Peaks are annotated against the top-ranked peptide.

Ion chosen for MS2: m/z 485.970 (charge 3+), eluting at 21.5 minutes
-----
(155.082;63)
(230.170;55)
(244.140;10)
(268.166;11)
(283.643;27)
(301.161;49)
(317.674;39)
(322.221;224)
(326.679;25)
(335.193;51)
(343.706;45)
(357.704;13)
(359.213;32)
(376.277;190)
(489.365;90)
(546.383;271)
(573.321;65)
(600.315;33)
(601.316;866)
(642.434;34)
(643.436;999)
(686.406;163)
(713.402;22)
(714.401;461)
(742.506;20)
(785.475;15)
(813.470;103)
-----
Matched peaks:
- 376.277: y1 +K(+229.16)
- 489.365: y2 +I
- 546.383: y3 +G
- 643.436: y4 +P
- 322.221: y4++
- 742.506: y5 +V
- 359.213: b1 +(+229.16)-E
- 601.316: b3 +QN
- 714.401: b4 +I
- 813.470: b5 +V
- 573.321: a3
- 686.406: a4
- 785.475: a5
- 155.082: internal PG
- 268.166: internal PGI
- 230.170: intact tag
Sequence: (+229.16)-EQNIVPGIK(+229.16)
Confidence: confident
Modified residues: a TMT 6/10/11-plex tag on the N-terminus and a TMT 6/10/11-plex tag on K9
Matched intensity: 91%
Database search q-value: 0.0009
Protein match: Fructose-bisphosphate aldolase 1, chloroplastic (ALDCHL, Q42690)
Position in protein: 117-125
Taxon: Chlamydomonas reinhardtii

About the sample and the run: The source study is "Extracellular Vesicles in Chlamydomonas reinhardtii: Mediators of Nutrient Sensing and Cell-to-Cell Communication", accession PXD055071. Sampled organism(s): Chlamydomonas reinhardtii. Conditions of this sample: material: extracellular vesicles from culture medium. Proteolysis: trypsin. Spectra from Orbitrap Fusion, fragmentation method HCD.